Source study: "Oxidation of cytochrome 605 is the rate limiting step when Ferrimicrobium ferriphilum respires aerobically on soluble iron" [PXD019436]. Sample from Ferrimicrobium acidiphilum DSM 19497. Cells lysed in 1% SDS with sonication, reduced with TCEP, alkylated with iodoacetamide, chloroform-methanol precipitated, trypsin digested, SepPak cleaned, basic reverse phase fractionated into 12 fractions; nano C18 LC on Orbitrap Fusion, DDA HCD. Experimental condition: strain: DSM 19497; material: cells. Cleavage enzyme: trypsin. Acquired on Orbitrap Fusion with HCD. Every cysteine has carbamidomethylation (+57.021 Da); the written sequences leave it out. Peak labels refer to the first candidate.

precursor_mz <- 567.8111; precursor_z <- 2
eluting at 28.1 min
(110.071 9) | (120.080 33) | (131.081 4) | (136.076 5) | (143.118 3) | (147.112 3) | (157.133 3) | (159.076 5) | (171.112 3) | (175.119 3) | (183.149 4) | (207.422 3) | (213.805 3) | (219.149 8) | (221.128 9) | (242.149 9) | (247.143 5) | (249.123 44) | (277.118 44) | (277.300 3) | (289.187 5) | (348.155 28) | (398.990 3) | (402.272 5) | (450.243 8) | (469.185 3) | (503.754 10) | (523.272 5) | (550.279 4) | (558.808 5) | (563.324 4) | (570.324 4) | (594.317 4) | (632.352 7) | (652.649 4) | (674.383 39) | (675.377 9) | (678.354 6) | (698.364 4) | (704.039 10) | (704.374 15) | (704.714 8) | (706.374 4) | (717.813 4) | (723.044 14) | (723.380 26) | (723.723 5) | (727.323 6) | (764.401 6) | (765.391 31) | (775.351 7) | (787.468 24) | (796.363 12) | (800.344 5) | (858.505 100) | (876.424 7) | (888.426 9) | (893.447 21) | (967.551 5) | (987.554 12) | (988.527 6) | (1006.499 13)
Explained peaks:
m/z 147.112: y1 +K
m/z 289.187: y3 +AA
m/z 402.272: y4 +I
m/z 674.383: y7 +SNA
m/z 787.468: y8 +L
m/z 858.505: y9 +A
m/z 987.554: y10 +E
m/z 277.118: b2 +FE
m/z 348.155: b3 +A
m/z 570.324: y6-17
m/z 249.123: a2
m/z 558.808: precursor-18(2+)
m/z 120.080: imm(F)
Putative peptide: FEALSNAIAAK
Confidence: very high, 99%
Chemical formula: C51H83N13O16 | Monoisotopic mass: 1133.6081 Da | Error: -0.4 ppm | Matched intensity: 49% | Bond coverage: 7 of 10 | Precursor neutral mass: 1133.608 Da | Order not fixed by the main ion series: S5-A7